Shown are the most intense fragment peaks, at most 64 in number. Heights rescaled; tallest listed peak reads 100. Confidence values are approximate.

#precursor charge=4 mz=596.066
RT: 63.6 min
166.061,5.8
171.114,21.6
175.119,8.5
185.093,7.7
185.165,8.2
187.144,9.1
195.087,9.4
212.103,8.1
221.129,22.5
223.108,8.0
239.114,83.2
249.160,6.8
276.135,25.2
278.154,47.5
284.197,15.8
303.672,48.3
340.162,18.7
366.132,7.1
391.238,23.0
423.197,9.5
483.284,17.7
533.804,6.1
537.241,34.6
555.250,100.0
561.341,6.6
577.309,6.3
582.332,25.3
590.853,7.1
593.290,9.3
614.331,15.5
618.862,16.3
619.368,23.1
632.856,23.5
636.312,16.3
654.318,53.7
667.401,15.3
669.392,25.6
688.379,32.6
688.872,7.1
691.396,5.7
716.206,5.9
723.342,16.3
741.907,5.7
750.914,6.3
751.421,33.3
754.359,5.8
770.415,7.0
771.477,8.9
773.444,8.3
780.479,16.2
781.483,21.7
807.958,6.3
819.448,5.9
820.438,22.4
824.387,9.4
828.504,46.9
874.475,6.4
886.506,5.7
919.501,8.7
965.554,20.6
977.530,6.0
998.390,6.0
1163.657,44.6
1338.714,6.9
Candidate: THTTNVSTFQTPTHGPLGIIMK
Reliability: 90%
Modified residues: none | Molecular formula: C105H169N29O32S | Intensity explained: 62% | Backbone bonds with an ion: 14 of 21 | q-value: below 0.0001 | Stretches of unproven order: T1-H2, T4-N5, S7-T8, F9-Q10, P16-L17, G18-I19, M21-K22
Explained peaks: 278.154 y2, 391.238 y3, 561.341 y5, 771.477 y7, 828.504 y8, 965.554 y9, 483.284 y9++, 533.804 y10++, 1163.657 y11, 582.332 y11++, 632.856 y12++, 770.415 y14++, 239.114 b2, 340.162 b3, 555.250 b5, 654.318 b6, 688.379 y13-NH3++, 423.197 b4-H2O, 212.103 b4-H2O++, 537.241 b5-H2O, 636.312 b6-H2O, 723.342 b7-H2O, 824.387 b8-H2O, 171.114 int(LG), 195.087 int(HG), 276.135 int(FQ), 284.197 int(LGI)

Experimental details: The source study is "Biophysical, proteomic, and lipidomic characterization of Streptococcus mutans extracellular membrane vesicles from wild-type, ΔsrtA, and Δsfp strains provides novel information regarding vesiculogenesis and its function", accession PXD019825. The sample was prepared from Streptococcus mutans serotype C. Experimental condition: material: cytoplasmic membrane; medium: Terleckyj defined medium; genotype: wild type. The protease used was trypsin. Instrument = Q Exactive HF.